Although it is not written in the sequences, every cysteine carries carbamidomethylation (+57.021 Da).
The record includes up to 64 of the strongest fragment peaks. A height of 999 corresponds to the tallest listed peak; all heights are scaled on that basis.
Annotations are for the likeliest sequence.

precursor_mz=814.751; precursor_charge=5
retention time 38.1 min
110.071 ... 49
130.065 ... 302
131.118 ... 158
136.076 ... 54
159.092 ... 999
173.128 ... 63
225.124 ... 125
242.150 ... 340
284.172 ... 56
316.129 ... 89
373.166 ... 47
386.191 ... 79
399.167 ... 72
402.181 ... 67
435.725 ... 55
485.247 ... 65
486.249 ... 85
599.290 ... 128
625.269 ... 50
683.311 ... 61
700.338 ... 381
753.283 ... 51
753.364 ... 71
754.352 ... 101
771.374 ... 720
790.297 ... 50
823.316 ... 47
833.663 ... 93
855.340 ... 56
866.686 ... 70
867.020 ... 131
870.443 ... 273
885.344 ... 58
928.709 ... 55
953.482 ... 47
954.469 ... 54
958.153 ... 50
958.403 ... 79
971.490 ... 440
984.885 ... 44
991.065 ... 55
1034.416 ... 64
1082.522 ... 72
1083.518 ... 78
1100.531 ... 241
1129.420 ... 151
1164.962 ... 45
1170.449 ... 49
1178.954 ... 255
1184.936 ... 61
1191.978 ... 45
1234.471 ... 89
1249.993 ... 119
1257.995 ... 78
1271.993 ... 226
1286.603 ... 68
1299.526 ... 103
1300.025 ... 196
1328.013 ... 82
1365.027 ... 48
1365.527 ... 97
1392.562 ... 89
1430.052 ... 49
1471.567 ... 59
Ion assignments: 110.071 is immonium H; 136.076 is immonium Y; 159.092 is immonium W; 225.124 is b2-NH3; 242.150 is b2; 284.172 is y2; 316.129 is internal WE; 373.166 is internal WW; 386.191 is y7^2; 402.181 is b3; 435.725 is y8^2; 485.247 is y4; 486.249 is y9^2; 599.290 is y5; 683.311 is y6-NH3; 700.338 is y6; 753.364 is y7-H2O; 754.352 is y7-NH3; 771.374 is y7; 833.663 is b21^3; 866.686 is b22^3; 867.020 is b22^3 isotope; 870.443 is y8; 928.709 is b23^3; 953.482 is y9-H2O; 954.469 is y9-NH3; 971.490 is y9; 1082.522 is y10-H2O; 1083.518 is y10-H2O isotope; 1100.531 is y10; 1249.993 is b21^2; 1286.603 is y11; 1299.526 is b22^2; 1300.025 is b22^2 isotope; 1392.562 is b23^2
Likeliest peptide: IQCEDTCDHVHGLDMSHYQGDVWWETVATNSNHK
Confidence: 0.90
Formula: C172H249N51O59S3
Monoisotopic mass: 4068.7214 Da
Intensity explained: 69%
Bond coverage: 13 of 33
Cleavage: one end was not made by the enzyme
Order not fixed by the main ion series: I1-Q2, E4-D21, S31-N32, H33-K34

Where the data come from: The biological source of the sample is Prevotella intermedia ATCC 25611 = DSM 20706. Experimental condition: strain: ATCC 25611. Digestion of the proteins employed trypsin. Note that the instrument was Orbitrap Fusion Lumos.